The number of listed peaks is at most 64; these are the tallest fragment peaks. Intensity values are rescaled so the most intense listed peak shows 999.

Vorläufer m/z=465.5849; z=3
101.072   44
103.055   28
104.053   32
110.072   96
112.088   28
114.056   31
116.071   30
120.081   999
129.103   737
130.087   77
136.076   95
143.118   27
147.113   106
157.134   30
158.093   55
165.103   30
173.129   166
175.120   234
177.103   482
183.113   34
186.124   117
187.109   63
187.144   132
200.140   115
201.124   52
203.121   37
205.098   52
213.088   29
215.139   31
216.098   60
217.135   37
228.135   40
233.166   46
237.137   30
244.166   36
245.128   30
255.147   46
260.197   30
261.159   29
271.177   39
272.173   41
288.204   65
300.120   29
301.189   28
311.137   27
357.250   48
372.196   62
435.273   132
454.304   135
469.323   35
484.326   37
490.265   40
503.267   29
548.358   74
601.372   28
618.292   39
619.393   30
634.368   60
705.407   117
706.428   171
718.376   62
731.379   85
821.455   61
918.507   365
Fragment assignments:
112.088,immonium R-NH3
120.081,immonium F
158.093,y1-NH3
175.120,y1
177.103,a2
186.124,internal GK
205.098,b2
213.088,internal PD
233.166,internal LF-CO
261.159,internal LF
271.177,y2-NH3
288.204,y2
300.120,internal PDS
435.273,y3
548.358,y4
619.393,y5
706.428,y6
821.455,y7
918.507,y8
Match: GFSGKPDSALFIR
Confidence: 0.99
Elemental formula: C64H99N17O18; Precursor error: -1.8 ppm; Matched intensity: 49%; Bond coverage: 9 of 12; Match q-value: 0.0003; Protein's organism: Neurospora crassa; Order not shown by the fragments: G1-F2, S3-K5

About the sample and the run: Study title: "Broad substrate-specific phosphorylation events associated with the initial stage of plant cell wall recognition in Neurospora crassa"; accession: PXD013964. Sample: Neurospora crassa. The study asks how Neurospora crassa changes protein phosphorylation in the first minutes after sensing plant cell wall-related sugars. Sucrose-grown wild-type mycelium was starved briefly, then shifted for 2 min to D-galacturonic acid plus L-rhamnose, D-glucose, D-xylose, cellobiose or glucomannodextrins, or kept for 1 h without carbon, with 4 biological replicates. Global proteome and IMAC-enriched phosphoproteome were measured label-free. The proteins had been digested by trypsin. Instrument = Q Exactive.